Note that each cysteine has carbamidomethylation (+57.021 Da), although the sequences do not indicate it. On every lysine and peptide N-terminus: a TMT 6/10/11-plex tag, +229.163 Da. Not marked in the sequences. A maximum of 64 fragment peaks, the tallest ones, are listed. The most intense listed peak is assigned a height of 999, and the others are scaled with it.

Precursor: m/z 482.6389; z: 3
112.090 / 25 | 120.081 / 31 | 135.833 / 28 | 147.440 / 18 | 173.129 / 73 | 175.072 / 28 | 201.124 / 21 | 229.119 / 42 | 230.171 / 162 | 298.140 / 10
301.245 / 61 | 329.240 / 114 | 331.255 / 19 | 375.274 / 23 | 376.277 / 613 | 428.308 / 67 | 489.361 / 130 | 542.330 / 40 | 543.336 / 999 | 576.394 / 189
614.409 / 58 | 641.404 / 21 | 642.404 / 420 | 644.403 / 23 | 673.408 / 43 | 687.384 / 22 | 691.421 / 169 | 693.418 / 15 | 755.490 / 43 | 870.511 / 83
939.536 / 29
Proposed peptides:
* VVDVLDSIK [99%]
Chemical formula: C60[13C]8H118N12[15N]2O19
Calculated monoisotopic mass: 1444.8907 Da
Precursor error: +2.9 ppm
Matched intensity: 92%
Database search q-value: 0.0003
Source protein: Carbonic anhydrase 2 (CA2, P00918)
Species: Homo sapiens
Fragment ions:
376.28,y1
489.36,y2
576.39,y3
691.42,y4
329.24,b1
428.31,b2
543.34,b3
642.40,b4
755.49,b5
870.51,b6
673.41,y4-H2O
939.54,b7-H2O
301.25,a1
614.41,a4
173.13,SI-CO internal
201.12,SI internal
229.12,LD internal
230.17,intact tag

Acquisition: Taxon: Homo sapiens. Recorded for this sample: run type: fraction series; material: synovial tissue; mixed groups: rheumatoid arthritis pools and osteoarthritis pools; extract: high pH reversed-phase peptide fraction. Protease for the digest: trypsin. The spectra come from Q Exactive, and fragmentation was by HCD.